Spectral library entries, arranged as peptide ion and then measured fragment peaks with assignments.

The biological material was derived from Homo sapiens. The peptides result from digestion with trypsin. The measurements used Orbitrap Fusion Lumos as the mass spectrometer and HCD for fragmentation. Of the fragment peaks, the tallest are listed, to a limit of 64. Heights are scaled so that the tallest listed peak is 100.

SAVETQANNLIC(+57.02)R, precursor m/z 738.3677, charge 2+
129.102 11
136.075 17
147.113 7
159.076 26 b(2)
173.128 10
175.119 23 y(1)
181.543 11
213.123 10
225.098 8
229.118 13
233.165 16
244.166 7
258.145 25 b(3)
335.149 26 y(2)
345.213 8
387.187 10 b(4)
448.235 20 y(3)
470.225 9 b(5)-H2O
489.300 7
503.256 14
560.279 74
561.323 8 y(4)
562.233 14
572.352 7
586.694 16
613.783 9
634.575 8
638.814 23
642.315 11
648.098 50
650.013 7
650.826 10
659.348 24
665.299 8
675.357 9 y(5)
679.446 18
685.350 20
720.942 8
729.861 19 parent-NH3²⁺
759.550 19
765.828 9
777.808 15
789.403 34 y(6)
790.407 38
792.388 22
822.409 25
851.120 8
860.440 68 y(7)
861.443 79
971.475 7 y(8)-NH3
988.500 26 y(8)
989.501 59
1009.493 11
1029.503 8
1073.532 7
1089.546 29 y(9)
1090.549 100
1132.526 14
1201.578 20
1202.566 13
1216.627 15
1218.584 15 y(10)
1219.591 75
1318.666 9
Posterior probability: 0.99

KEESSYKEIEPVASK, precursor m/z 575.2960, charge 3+
143.117 4
147.113 7 y(1)
175.118 7
215.139 6
232.111 10
234.144 6 y(2)
243.080 14
244.165 6
260.106 36
289.097 11
289.161 5
305.182 7 y(3)
346.119 4
370.687 8
388.165 7
388.230 6
436.723 11
445.186 9
445.729 7
459.202 5
491.230 7 b(8)²⁺
501.303 17 y(5)
508.228 6
512.927 5
516.740 10
517.231 10
521.272 7
525.744 38
528.288 15
528.782 12
530.275 5
535.269 4
543.277 4
558.270 4
560.278 13
566.269 15
569.622 23 parent-NH3³⁺
584.429 6
592.287 57
630.347 10 y(6)
643.318 5
668.358 9
698.395 25
705.369 14
724.315 7 b(6)
733.874 9 y(13)²⁺
740.365 7
743.430 11 y(7)
748.336 5
754.854 6
762.392 79
798.394 19 y(14)²⁺
809.431 6
826.453 35
830.459 5
831.398 4
872.464 14 y(8)
873.425 16
883.429 6
890.450 100
963.449 5 b(8)-H2O
1000.570 5 y(9)
1050.479 7
1056.553 9
Posterior probability: 0.99

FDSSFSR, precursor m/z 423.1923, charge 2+
98.060 4
102.055 4
110.071 19
112.075 3
120.080 89 immonium F
126.054 10
129.102 13
130.086 3
136.075 12
143.117 4
147.112 7
158.092 3 y(1)-NH3
167.117 3
171.112 2
175.118 18 y(1)
187.107 3
191.117 6
195.112 6
199.071 5
217.096 20
235.107 23 a(2)
242.186 2
244.165 4
245.124 4 y(2)-NH3
257.139 6
262.150 5 y(2)
263.102 18 b(2)
272.171 10
277.176 6
277.678 8
285.135 3
325.701 3
326.204 16
361.198 5
374.730 16
391.216 3
409.219 12 y(3)
417.247 3
452.216 3
456.292 5
457.295 6
496.251 16 y(4)
499.773 6
553.347 6
554.306 3
554.348 12
556.313 3
561.278 11
564.276 3
565.274 7 y(5)-H2O
566.257 3 y(5)-NH3
583.283 100 y(5)
585.301 3
590.324 3
601.348 3
602.352 4
650.399 9
651.402 32
661.360 4
680.300 17 y(6)-H2O
698.311 60 y(6)
708.348 17
748.454 12
796.429 4
Posterior probability: 0.99

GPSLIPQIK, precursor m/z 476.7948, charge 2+
110.071 5
120.080 15
127.086 22 a(2)
129.102 13 y(1)-H2O
136.075 21
147.112 8 y(1)
149.074 4
149.083 6
149.104 7
149.114 6
155.081 17 b(2)
159.091 8
173.128 5
175.118 13
185.165 21
199.180 12 LI-CO internal
211.144 4 IP internal
213.159 5
215.139 7
224.102 7 b(3)-H2O
226.118 10 PQ internal
227.175 9 LI internal
242.113 11 b(3)
249.159 16
260.197 9 y(2)
277.154 4
309.192 7
327.202 9 a(4)
337.186 11 b(4)-H2O
339.202 10 IPQ internal
355.197 7 b(4)
401.203 24
440.286 8 a(5)
448.284 9 y(8)²⁺
450.270 6 b(5)-H2O
468.282 4 b(5)
485.308 100 y(4)
500.753 4
538.267 6
539.961 8
540.293 16
546.273 4
554.784 19
555.285 23
555.787 26
598.392 32 y(5)
602.811 4
611.325 10
612.331 21
628.315 8
676.366 15 b(7)-NH3
696.388 4
711.476 13 y(6)
726.424 7
727.385 5
760.910 9
783.424 5
784.425 6
793.411 5
798.508 45 y(7)
809.440 5
809.939 6
839.431 7
887.416 6
Posterior probability: 0.99